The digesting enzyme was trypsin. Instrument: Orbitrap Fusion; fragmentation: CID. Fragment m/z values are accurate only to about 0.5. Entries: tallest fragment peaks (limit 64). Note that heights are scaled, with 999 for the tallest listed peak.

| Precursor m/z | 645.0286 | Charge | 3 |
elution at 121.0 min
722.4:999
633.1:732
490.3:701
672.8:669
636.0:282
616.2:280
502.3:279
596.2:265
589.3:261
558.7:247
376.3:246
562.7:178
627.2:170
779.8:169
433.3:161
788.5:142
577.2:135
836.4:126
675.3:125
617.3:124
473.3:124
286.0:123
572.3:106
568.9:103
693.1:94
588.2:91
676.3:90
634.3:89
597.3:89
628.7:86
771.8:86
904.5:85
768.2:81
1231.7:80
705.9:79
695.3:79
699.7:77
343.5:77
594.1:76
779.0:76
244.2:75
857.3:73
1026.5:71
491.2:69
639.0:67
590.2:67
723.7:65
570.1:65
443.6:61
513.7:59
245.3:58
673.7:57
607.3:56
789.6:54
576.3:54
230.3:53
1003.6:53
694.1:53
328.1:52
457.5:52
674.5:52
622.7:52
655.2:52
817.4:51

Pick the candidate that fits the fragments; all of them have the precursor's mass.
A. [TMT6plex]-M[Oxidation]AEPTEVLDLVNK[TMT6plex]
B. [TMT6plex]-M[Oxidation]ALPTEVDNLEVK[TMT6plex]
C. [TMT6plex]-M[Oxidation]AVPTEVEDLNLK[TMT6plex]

Option A: [TMT6plex]-M[Oxidation]AEPTEVLDLVNK[TMT6plex]. Matched b and y ion counts: 11 for A, 4 for B and 4 for C.

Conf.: firm, 99%
Fragment ions: 376.3 y1, 490.3 y2, 589.3 y3, 817.4 y5, 779.0 y12^2, 577.2 b3, 904.5 b6, 1003.6 b7, 502.3 b7^2, 558.7 b8^2, 1231.7 b9, 616.2 b9^2, 672.8 b10^2, 722.4 b11^2, 779.8 b12^2, 473.3 y2-NH3, 572.3 y3-NH3, 607.3 b9-H2O^2, 491.2 y2 13C, 590.2 y3 13C